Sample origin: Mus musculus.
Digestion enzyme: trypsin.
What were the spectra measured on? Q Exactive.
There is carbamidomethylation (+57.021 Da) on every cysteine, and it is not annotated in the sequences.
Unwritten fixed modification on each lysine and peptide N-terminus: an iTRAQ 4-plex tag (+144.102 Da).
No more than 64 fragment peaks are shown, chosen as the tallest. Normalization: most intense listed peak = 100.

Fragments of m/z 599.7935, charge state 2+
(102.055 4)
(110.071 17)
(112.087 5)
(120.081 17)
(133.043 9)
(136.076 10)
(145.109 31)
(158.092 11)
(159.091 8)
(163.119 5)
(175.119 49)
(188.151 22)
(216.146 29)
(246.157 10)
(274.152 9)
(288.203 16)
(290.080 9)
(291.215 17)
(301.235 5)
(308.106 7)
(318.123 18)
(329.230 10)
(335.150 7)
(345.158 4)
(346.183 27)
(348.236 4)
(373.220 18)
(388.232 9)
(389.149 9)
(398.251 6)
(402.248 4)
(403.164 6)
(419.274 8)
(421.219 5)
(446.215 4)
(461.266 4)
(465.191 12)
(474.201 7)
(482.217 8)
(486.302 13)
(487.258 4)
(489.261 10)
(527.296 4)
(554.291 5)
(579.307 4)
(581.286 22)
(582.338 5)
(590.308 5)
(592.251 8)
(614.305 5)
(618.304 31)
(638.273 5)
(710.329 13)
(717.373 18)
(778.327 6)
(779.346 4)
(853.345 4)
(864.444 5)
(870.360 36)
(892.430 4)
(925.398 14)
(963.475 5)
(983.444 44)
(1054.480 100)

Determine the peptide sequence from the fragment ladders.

For the precursor at m/z 599.7935 in charge state 2+, the neutral mass is 1197.572 Da.

y fragments, read from the C-terminus, starting with one water and one proton (19.018):
y1 175.119: +156.101 = R
y2 335.150: +160.031 = C(+57.02)
y3 482.217: +147.067 = F
y4 581.286: +99.069 = V
y5 710.329: +129.043 = E
y6 870.360: +160.031 = C(+57.02)
y7 983.444: +113.084 = L/I
From the last y ion up to MH+: 215.14 = A with the terminal +144.10

b ladder as read from the N-terminus, with a proton (1.007) as the base:
b1 216.146: +215.139 = A with the terminal +144.10
b2 329.230: +113.084 = L/I
b3 489.261: +160.031 = C(+57.02)
b4 618.304: +129.043 = E
b5 717.373: +99.069 = V
b6 864.444: +147.071 = F
Interval from the last b ion to the full peptide (MH+ less H2O): 316.13 = a gap, perhaps C(+57.02) + R

The sequence assigned to this spectrum is ALCEVFCR, and its computed mass is 1197.576 Da. The mass differences alone cannot distinguish L from I.

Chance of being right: 99%
Annotated peaks:
102.055: E immonium
112.087: R-NH3 immonium
120.081: F immonium
133.043: C(cam) immonium
145.109: whole tag
158.092: y1-NH3
175.119: y1
188.151: a1
216.146: b1
290.080: internal CE
301.235: a2
308.106: internal FC
318.123: y2-NH3
329.230: b2
335.150: y2
389.149: internal CEV
403.164: internal LCE
461.266: a3
465.191: y3-NH3
482.217: y3
489.261: b3
581.286: y4
590.308: a4
618.304: b4
710.329: y5
717.373: b5
864.444: b6
870.360: y6
983.444: y7